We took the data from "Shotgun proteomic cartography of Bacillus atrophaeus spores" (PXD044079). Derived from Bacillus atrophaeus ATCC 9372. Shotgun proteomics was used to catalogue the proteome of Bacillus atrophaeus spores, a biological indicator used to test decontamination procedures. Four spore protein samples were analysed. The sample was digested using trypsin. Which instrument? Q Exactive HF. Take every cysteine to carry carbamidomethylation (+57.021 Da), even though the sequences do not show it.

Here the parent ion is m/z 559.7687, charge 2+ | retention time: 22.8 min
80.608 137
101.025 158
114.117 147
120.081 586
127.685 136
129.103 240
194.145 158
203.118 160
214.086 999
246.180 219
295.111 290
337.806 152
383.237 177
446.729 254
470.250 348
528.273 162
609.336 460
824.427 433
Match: FM(ox)TNPEHVK
Chance of being right: 99%
Other contenders: nothing close
PTMs: oxidation on M2
Chemical formula: C49H75N13O15S
Calculated mass: 1117.5226 Da
Precursor mass error: +0.2 ppm
Explained intensity: 46%
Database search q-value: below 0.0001
Protein match: DEAD-box ATP-dependent RNA helicase CshA (cshA, A0ABM5M4I0)
Protein positions: 197-205
Precursor neutral mass: 1117.523 Da
Labelled peaks:
* 120.081 = Imm-F
* 129.103 = y1-H2O
* 246.180 = y2
* 295.111 = b2
* 383.237 = y3
* 609.336 = y5
* 824.427 = y7